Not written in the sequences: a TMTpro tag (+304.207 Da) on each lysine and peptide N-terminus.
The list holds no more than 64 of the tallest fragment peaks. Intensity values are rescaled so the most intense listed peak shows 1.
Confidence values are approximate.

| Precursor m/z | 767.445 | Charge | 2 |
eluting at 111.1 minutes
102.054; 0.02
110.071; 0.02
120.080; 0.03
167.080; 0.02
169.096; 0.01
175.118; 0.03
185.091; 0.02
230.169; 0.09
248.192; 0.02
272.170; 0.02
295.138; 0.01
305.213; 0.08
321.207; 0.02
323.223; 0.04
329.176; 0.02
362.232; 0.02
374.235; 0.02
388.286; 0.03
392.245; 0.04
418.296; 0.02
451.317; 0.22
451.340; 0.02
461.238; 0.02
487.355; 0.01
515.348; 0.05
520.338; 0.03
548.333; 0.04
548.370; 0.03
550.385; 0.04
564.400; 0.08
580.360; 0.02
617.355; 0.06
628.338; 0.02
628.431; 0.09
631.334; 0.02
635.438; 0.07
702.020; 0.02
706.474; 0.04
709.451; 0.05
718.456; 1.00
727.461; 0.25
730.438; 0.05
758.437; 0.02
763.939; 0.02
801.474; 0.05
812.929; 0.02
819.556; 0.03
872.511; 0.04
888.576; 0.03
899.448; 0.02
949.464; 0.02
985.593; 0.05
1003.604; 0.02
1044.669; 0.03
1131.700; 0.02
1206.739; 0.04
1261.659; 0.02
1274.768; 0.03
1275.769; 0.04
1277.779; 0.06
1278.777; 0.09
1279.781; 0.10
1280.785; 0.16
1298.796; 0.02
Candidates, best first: {"SGVS(ph)LAALK": "99%"}
PTMs: phosphorylation on S4
Formula: C53[13C]14H119N12[15N]4O21P
Calculated monoisotopic mass: 1532.8824 Da
Matched intensity: 53%
Bonds covered: 7 of 8
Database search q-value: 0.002
Neutral mass: 1532.875 Da
Marked peaks:
  451.32 y1
  564.40 y2
  635.44 y3
  706.47 y4
  819.56 y5
  392.25 b1
  548.33 b3
  899.45 b6
  888.58 y6-98
  1044.67 y8-98
  617.36 b4-98
  730.44 b5-98
  801.47 b6-98
  872.51 b7-98
  985.59 b8-98
  520.34 a3
  718.46 precursor-98^2
  758.44 precursor-18^2
  305.21 tag ion

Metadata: The sample: fraction: 5. Proteins were subjected to digestion with trypsin. Fragmentation was carried out by HCD.